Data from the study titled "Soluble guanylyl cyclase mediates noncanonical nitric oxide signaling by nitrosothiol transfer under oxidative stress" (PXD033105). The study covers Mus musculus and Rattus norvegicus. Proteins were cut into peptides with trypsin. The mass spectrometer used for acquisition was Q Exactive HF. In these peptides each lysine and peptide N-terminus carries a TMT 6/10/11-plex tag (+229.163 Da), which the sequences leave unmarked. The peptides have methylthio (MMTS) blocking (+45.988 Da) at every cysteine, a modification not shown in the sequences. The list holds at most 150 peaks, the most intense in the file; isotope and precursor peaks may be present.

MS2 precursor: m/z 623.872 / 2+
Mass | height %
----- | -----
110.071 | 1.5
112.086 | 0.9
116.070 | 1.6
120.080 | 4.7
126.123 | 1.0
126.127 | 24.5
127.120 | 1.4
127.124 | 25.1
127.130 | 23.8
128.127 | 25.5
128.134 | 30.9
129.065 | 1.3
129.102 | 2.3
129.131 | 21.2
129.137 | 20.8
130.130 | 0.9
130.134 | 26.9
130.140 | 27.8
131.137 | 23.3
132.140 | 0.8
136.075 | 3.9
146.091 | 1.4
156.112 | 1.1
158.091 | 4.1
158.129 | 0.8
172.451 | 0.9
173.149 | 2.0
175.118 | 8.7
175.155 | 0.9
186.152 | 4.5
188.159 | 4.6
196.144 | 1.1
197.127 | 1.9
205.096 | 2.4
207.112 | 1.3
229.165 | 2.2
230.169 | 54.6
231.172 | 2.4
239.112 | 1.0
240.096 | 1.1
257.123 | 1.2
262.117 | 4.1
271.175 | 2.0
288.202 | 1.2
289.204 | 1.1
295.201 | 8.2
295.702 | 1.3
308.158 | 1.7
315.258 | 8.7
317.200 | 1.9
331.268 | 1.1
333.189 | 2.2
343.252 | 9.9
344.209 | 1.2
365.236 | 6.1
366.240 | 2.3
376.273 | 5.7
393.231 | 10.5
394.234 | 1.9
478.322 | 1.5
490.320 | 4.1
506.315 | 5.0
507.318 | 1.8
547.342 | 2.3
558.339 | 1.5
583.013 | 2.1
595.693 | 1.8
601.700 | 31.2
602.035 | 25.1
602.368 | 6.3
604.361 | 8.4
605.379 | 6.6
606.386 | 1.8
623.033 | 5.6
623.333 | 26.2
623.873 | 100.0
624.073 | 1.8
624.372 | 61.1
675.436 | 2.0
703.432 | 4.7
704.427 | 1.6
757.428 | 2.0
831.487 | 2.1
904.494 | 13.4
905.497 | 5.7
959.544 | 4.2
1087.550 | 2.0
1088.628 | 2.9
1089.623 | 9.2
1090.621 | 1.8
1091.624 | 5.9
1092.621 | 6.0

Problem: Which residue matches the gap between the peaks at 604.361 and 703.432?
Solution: The spacing comes out at 99.071. That corresponds to valine (V), residue mass 99.068.

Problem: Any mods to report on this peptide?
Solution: None to report.

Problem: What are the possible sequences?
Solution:
1. IFGGVQQLR (99%)

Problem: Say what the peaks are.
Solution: 112.09 is R-NH3 immonium; 120.08 is F immonium; 126.12 is reporter ion; 126.13 is reporter ion; 127.12 is reporter ion; 127.12 is reporter ion; 127.13 is reporter ion; 128.13 is reporter ion; 128.13 is reporter ion; 129.13 is reporter ion; 129.14 is reporter ion; 130.13 is reporter ion; 130.13 is reporter ion; 130.14 is reporter ion; 131.14 is reporter ion; 132.14 is reporter ion iso1; 158.09 is y1-NH3; 175.12 is y1; 230.17 is intact tag; 231.17 is intact tag iso1; 262.12 is int. FGG; 271.18 is y2-NH3; 288.20 is y2; 315.26 is a1; 343.25 is b1; 490.32 is b2; 547.34 is b3; 604.36 is b4; 623.87 is parent²⁺; 624.37 is parent²⁺ iso1; 675.44 is a5; 703.43 is b5; 757.43 is y7; 831.49 is b6; 904.49 is y8; 905.50 is y8 iso1; 959.54 is b7

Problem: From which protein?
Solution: Voltage-dependent calcium channel subunit alpha-2/delta-2 (Cacna2d2, Q6PHS9, Mus musculus), residues 90 to 98 (not unique: other genes encoding it, 1).

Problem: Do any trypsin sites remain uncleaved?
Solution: Zero missed sites.

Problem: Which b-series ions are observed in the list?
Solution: b1, b2, b3, b4, b5, b6 and b7.

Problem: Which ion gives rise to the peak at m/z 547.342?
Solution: The signal at m/z 547.342 corresponds to b3, namely the first 3 residues (IFG), charge 1+.